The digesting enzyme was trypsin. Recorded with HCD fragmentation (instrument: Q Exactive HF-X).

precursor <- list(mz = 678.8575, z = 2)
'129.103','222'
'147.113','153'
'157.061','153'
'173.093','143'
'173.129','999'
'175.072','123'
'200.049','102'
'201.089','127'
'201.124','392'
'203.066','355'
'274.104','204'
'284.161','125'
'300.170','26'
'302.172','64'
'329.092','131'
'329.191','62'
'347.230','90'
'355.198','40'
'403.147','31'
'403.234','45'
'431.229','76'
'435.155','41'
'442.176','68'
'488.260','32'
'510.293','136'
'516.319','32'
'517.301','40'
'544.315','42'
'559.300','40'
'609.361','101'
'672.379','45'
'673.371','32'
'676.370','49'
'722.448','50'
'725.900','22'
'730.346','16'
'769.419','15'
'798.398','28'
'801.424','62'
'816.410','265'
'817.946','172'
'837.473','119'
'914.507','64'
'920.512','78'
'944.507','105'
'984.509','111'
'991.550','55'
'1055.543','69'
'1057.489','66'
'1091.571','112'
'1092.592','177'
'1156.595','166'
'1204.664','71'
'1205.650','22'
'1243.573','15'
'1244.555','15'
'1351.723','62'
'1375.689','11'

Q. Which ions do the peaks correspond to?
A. a2 173.129 | b2 201.124 | y1-H2O 129.103 | y10-CH4SO 1092.592 | y10 1156.595 | y1 147.113 | int. TA 173.093 | y4 510.293 | b3-H2O 284.161 | y7 837.473 | y8 984.509 | y5 609.361 | y3 347.230 | y8-CH4SO 920.512 | y9 1055.543 | b3 302.172 | y9-CH4SO 991.550 | y6 722.448 | int. TAM[+15.9949]D 435.155 | b4-H2O 355.198 | b7-H2O 730.346

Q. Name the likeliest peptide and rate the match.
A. TVTAM[+15.9949]DIVYSLK
Estimated probability: 99%

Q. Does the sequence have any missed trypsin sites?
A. There are none.

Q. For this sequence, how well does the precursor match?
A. From the calculated m/z, 678.8576, an error of -0.2 ppm follows.

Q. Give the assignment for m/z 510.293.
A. The peak at m/z 510.293 is the ion y4, which here means the last 4 residues (YSLK), charge 1+.